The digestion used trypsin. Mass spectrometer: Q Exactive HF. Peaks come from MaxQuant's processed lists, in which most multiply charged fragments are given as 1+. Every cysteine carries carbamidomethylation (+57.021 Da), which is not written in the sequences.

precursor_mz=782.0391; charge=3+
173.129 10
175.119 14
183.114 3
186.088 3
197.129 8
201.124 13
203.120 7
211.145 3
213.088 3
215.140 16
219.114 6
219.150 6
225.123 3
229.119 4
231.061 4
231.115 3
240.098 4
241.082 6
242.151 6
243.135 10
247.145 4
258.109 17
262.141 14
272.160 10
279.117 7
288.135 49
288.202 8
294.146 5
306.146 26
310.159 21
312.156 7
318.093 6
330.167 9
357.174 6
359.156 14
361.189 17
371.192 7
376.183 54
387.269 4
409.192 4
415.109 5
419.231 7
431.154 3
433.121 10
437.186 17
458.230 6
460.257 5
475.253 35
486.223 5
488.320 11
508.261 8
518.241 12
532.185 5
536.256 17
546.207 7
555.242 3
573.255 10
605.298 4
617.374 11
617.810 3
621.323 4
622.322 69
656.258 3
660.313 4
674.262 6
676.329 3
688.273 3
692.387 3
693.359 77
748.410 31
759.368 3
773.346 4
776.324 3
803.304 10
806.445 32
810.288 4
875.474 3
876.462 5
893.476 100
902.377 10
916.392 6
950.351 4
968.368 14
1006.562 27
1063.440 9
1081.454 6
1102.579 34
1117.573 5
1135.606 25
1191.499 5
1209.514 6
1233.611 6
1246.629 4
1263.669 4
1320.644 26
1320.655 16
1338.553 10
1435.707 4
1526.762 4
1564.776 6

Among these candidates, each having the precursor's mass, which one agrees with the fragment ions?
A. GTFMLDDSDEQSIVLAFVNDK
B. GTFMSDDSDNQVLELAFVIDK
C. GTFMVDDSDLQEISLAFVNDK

C (GTFMVDDSDLQEISLAFVNDK).

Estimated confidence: confident
Fragment annotation: 893.48 y8, 693.36 y6, 622.32 y5, 376.18 y3, 288.14 b3-H2O, 475.25 y4, 806.45 y7, 1006.56 y9, 306.15 b3, 1135.61 y10, 437.19 b4, 536.26 b5, 258.11 internal QE, 361.19 internal FVN, 215.14 internal EI-CO, 968.37 b9, 359.16 y3-NH3, 262.14 y2, 201.12 internal IS, 518.24 b5-H2O, 243.14 internal EI, 1338.55 b12, 433.12 internal DDSD, 173.13 internal IS-CO, 272.16 internal SLA, 330.17 internal EIS, 1063.44 b10-H2O, 508.26 a5, 312.16 internal EIS-H2O, 279.12 internal FM, 419.23 internal SLAF, 371.19 internal LQE, 242.15 internal LQ, 1209.51 b11, 1081.45 b10, 219.11 internal AF, 458.23 y4-NH3, 219.15 internal FV-CO, 318.09 internal DDS, 486.22 internal DLQE, 1191.50 b11-H2O, 950.35 b9-H2O, 1263.67 y11, 229.12 internal DL, 409.19 a4, 1246.63 y11-NH3, 231.06 internal DD, 247.15 internal FV, 605.30 y5-NH3, 240.10 internal QE-H2O, 183.11 internal IS-H2O, 225.12 internal EI-H2O, 231.12 internal MV, 875.47 y8-H2O, 676.33 y6-NH3